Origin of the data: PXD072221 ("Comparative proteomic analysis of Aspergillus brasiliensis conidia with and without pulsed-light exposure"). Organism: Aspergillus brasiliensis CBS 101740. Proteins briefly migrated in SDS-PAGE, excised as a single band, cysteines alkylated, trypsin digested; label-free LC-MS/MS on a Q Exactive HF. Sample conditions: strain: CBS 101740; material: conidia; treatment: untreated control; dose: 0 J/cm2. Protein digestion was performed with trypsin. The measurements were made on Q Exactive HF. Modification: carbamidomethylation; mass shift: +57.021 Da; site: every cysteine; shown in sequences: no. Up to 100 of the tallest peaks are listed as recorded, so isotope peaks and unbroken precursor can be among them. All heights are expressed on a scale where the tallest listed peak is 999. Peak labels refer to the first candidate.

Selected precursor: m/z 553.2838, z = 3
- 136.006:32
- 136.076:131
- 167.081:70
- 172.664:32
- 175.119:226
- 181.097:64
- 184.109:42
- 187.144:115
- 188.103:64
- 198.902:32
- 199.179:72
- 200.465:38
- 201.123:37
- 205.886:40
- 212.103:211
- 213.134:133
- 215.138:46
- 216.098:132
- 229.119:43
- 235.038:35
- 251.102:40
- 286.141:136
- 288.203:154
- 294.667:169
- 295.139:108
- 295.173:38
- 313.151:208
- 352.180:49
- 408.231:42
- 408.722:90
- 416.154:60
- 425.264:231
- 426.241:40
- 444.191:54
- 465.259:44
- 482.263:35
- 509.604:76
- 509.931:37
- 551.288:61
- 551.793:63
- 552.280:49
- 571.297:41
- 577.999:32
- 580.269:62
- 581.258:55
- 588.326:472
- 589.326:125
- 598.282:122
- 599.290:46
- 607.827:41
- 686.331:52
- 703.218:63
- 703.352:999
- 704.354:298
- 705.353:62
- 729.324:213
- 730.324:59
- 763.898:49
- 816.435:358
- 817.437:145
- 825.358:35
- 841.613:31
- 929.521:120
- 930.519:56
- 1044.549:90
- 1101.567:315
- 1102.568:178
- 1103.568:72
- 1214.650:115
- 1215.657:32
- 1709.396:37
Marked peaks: 175.119 is y1 +R; 288.203 is y2 +L; 425.264 is y3 +H; 213.134 is y3++; 588.326 is y4 +Y; 294.667 is y4++; 703.352 is y5 +D; 352.180 is y5++; 816.435 is y6 +I; 408.722 is y6++; 929.521 is y7 +L; 465.259 is y7++; 1044.549 is y8 +D; 1101.567 is y9 +G; 551.288 is y9++; 1214.650 is y10 +L; 607.827 is y10++; 763.898 is y13++ +PNT; 509.604 is y13+++; 444.191 is b4; 729.324 is b7 +LGD; 408.231 is y3-NH3; 571.297 is y4-NH3; 686.331 is y5-NH3; 184.109 is int(PN-CO); 187.144 is int(TL-CO); 188.103 is int(NT-CO); 201.123 is int(DL-CO); 212.103 is int(PN); 215.138 is int(TL); 216.098 is int(NT); 229.119 is int(DL); 286.141 is int(LGD); 295.139 is int(PNT-H2O); 313.151 is int(PNT); 416.154 is int(DYH); 598.282 is int(PNTLGD); 136.076 is imm Y; 551.793 is y9++ 13C; 589.326 is y4 13C; 599.290 is int(PNTLGD) 13C; 704.354 is y5 13C; 705.353 is y5 13C2; 730.324 is b7 13C; 817.437 is y6 13C; 930.519 is y7 13C; 1102.568 is y9 13C; 1103.568 is y9 13C2; 1215.657 is y10 13C
Proposed peptides:
- MPNTLGDLIDYHLR, probability 0.99
Modifications: none; Molecular formula: C73H116N20O22S; Error: +0.1 ppm; Cleavages seen: 11 of 13; Protein's organism: Aspergillus brasiliensis